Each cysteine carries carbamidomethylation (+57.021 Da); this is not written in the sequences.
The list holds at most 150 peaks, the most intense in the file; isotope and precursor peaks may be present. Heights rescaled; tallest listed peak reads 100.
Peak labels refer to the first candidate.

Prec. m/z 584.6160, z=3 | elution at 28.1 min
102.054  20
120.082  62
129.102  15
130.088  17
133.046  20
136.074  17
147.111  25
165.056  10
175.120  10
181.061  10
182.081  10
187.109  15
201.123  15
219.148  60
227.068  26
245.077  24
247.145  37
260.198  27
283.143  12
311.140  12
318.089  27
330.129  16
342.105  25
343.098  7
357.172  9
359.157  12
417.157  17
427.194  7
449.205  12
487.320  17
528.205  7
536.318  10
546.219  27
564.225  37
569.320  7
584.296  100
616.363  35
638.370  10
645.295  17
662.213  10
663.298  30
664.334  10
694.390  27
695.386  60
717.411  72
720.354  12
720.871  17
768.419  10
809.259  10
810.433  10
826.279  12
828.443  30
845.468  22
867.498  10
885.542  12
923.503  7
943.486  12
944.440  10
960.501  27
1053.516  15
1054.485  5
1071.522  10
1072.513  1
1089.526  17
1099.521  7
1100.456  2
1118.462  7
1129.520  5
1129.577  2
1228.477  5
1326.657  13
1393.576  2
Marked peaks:
* 102.05 = immonium E
* 120.08 = immonium F
* 129.10 = y1-H2O
* 130.09 = y1-NH3
* 147.11 = y1
* 187.11 = int. VS
* 219.15 = a2
* 245.08 = int. ED
* 247.15 = b2
* 260.20 = y2
* 330.13 = int. DDV
* 357.17 = int. EQV
* 359.16 = int. QTE
* 417.16 = int. VSDD
* 449.21 = b4
* 487.32 = y4
* 546.22 = b5-H2O
* 564.23 = b5
* 616.36 = y5
* 645.30 = b6-H2O
* 663.30 = b6
* 717.41 = y6
* 828.44 = y7-NH3
* 845.47 = y7
* 943.49 = y8-NH3
* 960.50 = y8
* 1071.52 = y9-H2O
* 1089.53 = y9
* 1118.46 = b10-H2O
* 1393.58 = b12
Peptide call: FVSDDVEDQTEQVLK, 99%
Formula: C75H118N18O30
Bonds covered: 12 of 14
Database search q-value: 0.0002
From protein: Reactive Intermediate Deaminase A, chloroplastic isoform X1 (LOC101511133, A0A3Q7XR33)
Location: 104-118
Protein's organism: Cicer arietinum
Residues the ladder does not order: F1-V2, S3-D4

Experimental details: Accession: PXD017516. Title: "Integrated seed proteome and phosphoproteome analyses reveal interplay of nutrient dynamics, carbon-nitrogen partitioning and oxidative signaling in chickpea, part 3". The sample comes from Cicer arietinum. The sample: material: seed; extract: TiO2 phosphopeptide enrichment. The sample was digested using trypsin. MS used: TripleTOF 6600.